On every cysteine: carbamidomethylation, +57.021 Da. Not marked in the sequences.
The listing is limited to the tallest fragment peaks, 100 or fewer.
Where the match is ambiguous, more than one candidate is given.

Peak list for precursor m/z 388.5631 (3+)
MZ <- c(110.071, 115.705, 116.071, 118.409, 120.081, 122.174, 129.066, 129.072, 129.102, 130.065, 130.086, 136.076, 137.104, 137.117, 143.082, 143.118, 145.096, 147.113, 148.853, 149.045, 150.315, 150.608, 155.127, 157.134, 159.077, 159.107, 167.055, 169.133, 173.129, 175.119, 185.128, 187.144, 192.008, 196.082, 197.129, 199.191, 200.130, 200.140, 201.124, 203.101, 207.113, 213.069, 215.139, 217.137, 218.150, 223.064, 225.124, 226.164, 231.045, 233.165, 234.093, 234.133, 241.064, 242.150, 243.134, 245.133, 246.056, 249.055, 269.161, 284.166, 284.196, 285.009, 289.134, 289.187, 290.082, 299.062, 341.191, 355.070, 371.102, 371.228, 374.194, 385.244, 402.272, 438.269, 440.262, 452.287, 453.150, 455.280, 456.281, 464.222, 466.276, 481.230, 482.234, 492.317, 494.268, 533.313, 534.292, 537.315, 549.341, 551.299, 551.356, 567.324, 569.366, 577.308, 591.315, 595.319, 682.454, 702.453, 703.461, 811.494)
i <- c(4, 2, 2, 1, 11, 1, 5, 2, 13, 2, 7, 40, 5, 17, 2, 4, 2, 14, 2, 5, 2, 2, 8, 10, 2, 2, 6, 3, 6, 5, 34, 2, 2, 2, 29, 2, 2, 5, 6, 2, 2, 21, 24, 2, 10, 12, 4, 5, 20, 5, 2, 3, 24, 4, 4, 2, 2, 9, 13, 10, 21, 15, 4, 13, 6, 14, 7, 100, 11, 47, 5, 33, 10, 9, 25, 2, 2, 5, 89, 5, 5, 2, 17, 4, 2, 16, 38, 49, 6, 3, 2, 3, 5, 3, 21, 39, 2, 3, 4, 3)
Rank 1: TDK[Label:13C(6)15N(2)]ELIATVR[Label:13C(6)15N(4)]
ID confidence: 0.99
PTMs: a heavy SILAC label on K3 and a heavy SILAC label on R10; Monoisotopic mass: 1162.6677 Da; Intensity explained: 24%; Backbone bonds with an ion: 7 of 9; Protein's organism: Homo sapiens; Neutral mass: 1162.667 Da
Interpreted peaks:
* 185.13 = y1
* 284.20 = y2
* 385.24 = y3
* 456.28 = y4
* 569.37 = y5
* 682.45 = y6
* 811.49 = y7
* 482.23 = b4
* 595.32 = b5
* 438.27 = y4-H2O
* 551.36 = y5-H2O
* 464.22 = b4-H2O
* 577.31 = b5-H2O
* 567.32 = a5
* 494.27 = internal DK[Label:13C(6)15N(2)]EL

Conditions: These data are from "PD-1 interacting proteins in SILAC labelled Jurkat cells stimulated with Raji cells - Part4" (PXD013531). organism=Homo sapiens. Recorded for this sample: strain: Jurkat T cells with heavy-labelled Raji B cells; material: PD-1-OST affinity-purified complexes from cell lysate; extract: Strep-Tactin affinity purification. For digestion, trypsin was used. The data come from Orbitrap Fusion Lumos. Note that fragments of known charge are reported as if singly charged.